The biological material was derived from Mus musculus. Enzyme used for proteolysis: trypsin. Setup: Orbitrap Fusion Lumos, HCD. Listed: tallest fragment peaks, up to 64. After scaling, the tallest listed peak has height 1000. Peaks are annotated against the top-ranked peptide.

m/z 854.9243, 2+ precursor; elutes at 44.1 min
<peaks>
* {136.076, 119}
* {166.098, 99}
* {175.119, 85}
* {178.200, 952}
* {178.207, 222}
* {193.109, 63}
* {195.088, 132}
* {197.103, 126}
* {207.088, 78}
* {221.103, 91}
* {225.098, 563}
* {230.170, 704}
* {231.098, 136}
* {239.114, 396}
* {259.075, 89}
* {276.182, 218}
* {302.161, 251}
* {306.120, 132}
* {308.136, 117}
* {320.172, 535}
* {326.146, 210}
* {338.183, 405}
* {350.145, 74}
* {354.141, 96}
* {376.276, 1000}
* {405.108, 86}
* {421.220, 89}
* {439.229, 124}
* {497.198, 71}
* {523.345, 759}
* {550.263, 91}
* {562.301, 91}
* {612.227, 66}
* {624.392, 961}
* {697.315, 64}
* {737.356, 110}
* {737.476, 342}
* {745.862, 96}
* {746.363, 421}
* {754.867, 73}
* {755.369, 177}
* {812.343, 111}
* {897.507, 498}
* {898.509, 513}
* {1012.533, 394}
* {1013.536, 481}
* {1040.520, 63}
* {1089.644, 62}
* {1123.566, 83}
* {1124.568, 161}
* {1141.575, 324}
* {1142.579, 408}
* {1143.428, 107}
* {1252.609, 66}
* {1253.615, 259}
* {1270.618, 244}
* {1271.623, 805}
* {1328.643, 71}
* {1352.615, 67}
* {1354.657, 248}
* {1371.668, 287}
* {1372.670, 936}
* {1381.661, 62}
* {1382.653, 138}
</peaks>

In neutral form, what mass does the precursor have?
In daltons, 1707.834, from (m/z − 1.00728) × 2.

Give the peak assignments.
[(197.103, "internal-SH-28"), (207.088, "internal-SH-18"), (221.103, "internal-HT-18"), (225.098, "internal-SH"), (230.170, "tag ion"), (231.098, "internal-TE"), (239.114, "internal-HT"), (308.136, "internal-SHT-18"), (320.172, "b3-18"), (326.146, "internal-SHT"), (338.183, "b3"), (376.276, "y1"), (405.108, "internal-EDC(cam)"), (421.220, "b4-18"), (439.229, "b4"), (497.198, "internal-HTEE"), (523.345, "y2"), (550.263, "b5-18"), (624.392, "y3"), (697.315, "b6"), (737.476, "y4"), (745.862, "y10-18^2"), (754.867, "y10^2"), (812.343, "b7"), (897.507, "y5"), (898.509, "y5 iso1"), (1012.533, "y6"), (1013.536, "y6 iso1"), (1123.566, "y7-18"), (1141.575, "y7"), (1142.579, "y7 iso1"), (1252.609, "y8-18"), (1270.618, "y8"), (1371.668, "y9")]

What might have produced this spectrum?
ISHTEEDC(cam)LTFK(tmt) [secure]

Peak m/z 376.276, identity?
m/z 376.276 corresponds to y1, i.e. the last residue (K), charge 1+.

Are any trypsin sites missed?
Zero.

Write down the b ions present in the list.
b3, b4, b6 and b7.

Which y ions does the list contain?
y1, y2, y3, y4, y5, y6, y7, y8, y9 and y10.